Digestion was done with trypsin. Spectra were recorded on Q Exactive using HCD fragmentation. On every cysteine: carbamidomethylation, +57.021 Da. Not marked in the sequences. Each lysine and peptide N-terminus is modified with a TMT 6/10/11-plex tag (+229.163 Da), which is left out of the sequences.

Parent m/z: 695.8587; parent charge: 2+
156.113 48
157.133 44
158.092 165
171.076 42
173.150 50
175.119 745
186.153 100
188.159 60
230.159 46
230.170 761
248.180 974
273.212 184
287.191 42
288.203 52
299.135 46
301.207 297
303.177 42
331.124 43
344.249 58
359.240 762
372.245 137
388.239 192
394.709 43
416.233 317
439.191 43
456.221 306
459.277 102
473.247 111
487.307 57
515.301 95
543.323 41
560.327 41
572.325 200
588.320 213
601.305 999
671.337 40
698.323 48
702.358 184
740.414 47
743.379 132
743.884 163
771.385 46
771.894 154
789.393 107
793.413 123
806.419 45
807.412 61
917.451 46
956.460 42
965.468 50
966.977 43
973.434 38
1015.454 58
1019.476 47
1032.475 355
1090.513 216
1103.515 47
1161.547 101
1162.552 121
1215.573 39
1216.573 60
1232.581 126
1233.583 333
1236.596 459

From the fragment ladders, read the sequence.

The precursor's neutral mass is 1389.703 Da, given m/z 695.8587 and charge 2+.

Reading from the C-terminal end, the y series starts at water plus a proton (19.018):
y1 175.119: +156.101 = R
y2 288.203: +113.084 = L/I
y3 359.240: +71.037 = A
y ion 1019.476: +660.236 = a gap, not read here
y ion 1090.513: +71.037 = A
MH+ exceeds the last y ion by 300.20, corresponding to A with the terminal +229.16

b ladder (N-terminus first), start = proton (1.007):
b1 301.207: +300.200 = A with the terminal +229.16
b2 372.245: +71.038 = A
b3 459.277: +87.032 = S
b4 588.320: +129.043 = E
b5 702.358: +114.038 = N
b6 789.393: +87.035 = S
b7 917.451: +128.058 = Q
b8 1032.475: +115.024 = D
b9 1103.515: +71.040 = A
Taking water and the last b ion from MH+ leaves 269.18 = maybe L/I + R; order not shown

AASENSQDALR matches; calculated mass 1389.705 Da. Caveat: nothing in these steps tells L from I.

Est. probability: 99%
Identified fragments:
* 359.240 = y3+
* 230.170 = tag ion
* 175.119 = y1+
* 1032.475 = b8+
* 301.207 = b1+
* 1090.513 = y10+
* 588.320 = b4+
* 273.212 = a1+
* 702.358 = b5+
* 158.092 = y1-NH3+
* 372.245 = b2+
* 789.393 = b6+
* 459.277 = b3+
* 344.249 = a2+
* 1015.454 = b8-NH3+
* 288.203 = y2+
* 1019.476 = y9+
* 1103.515 = b9+
* 771.385 = b6-H2O+
* 917.451 = b7+
* 331.124 = int. SEN
* 560.327 = a4+